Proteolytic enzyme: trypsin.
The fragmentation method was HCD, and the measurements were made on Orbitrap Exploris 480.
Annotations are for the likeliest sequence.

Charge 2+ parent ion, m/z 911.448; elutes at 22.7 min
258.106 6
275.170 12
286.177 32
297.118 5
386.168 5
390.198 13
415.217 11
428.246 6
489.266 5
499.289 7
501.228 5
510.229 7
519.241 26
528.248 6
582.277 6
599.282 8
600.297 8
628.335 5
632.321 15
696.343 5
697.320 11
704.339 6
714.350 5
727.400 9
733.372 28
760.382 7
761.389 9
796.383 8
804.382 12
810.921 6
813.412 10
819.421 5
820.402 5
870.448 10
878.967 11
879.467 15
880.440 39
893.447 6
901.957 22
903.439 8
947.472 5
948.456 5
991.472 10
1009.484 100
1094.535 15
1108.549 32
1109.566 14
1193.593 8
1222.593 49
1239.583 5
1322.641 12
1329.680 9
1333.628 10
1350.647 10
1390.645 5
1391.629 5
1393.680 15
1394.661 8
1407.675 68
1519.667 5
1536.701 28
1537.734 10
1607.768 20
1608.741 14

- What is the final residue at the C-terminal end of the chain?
  The residue is lysine (K).

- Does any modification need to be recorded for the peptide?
  Yes. Modification(s): deamidation on N14.

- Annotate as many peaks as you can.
  1009.48 = y9 | 1407.68 = y13 | 1222.59 = y11 | 880.44 = y8 | 1108.55 = y10 | 286.18 = b3 | 1536.70 = y14 | 733.37 = y7 | 519.24 = y5 | 1607.77 = y15 | 632.32 = y6 | 390.20 = y4 | 804.38 = y15^2 | 275.17 = y3 | 697.32 = b7-NH3 | 415.22 = b4 | 1333.63 = y12-NH3 | 1350.65 = y12 | 991.47 = y9-H2O | 813.41 = b8 | 600.30 = b6 | 796.38 = b8-NH3 | 704.34 = y13^2 | 258.11 = internal AEG | 386.17 = internal AEGQ | 714.35 = b7 | 1390.65 = y13-NH3 | 501.23 = y5-H2O

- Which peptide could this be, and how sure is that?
  TLAEGQNVEFTIEN[Deamidated]GAK
Chance of being right: 98%